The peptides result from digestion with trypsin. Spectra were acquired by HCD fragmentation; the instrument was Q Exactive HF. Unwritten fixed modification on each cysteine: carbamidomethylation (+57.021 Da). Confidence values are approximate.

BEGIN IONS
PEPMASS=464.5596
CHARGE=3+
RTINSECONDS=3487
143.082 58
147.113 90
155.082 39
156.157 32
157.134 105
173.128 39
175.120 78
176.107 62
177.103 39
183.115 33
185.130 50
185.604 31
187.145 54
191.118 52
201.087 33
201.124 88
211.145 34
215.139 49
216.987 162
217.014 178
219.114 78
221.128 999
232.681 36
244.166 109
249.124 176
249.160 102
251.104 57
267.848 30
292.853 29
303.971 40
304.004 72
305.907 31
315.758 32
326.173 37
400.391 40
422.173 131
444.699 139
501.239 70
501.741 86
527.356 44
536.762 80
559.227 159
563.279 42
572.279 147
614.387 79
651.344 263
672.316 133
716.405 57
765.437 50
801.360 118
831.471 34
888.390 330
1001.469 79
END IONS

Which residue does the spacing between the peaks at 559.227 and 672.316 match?
Gap of 113.089 observed, consistent with residue mass 113.084 for leucine or isoleucine (L/I).

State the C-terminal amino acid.
Lysine (K).

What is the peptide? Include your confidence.
TFAALSELHCDK
Match probability: 99%

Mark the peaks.
147.113 = y1 | 422.173 = y3 | 559.227 = y4 | 672.316 = y5 | 801.360 = y6 | 888.390 = y7 | 444.699 = y7^2 | 1001.469 = y8 | 501.239 = y8^2 | 536.762 = y9^2 | 572.279 = y10^2 | 249.124 = b2 | 563.279 = y10-18^2 | 221.128 = a2 | 143.082 = int. AA | 157.134 = int. AL-28 | 173.128 = int. LS-28 | 183.115 = int. LS-18 | 185.130 = int. AL | 191.118 = int. FA-28 | 201.124 = int. LS | 219.114 = int. FA | 501.741 = y8^2+i

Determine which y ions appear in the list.
y1, y3, y4, y5, y6, y7, y8, y9 and y10.

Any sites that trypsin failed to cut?
No missed sites.

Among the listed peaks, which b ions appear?
b2.

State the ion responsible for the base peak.
Ion a2 is the peak at m/z 221.128: the first 2 residues (TF), charge 1+, minus CO.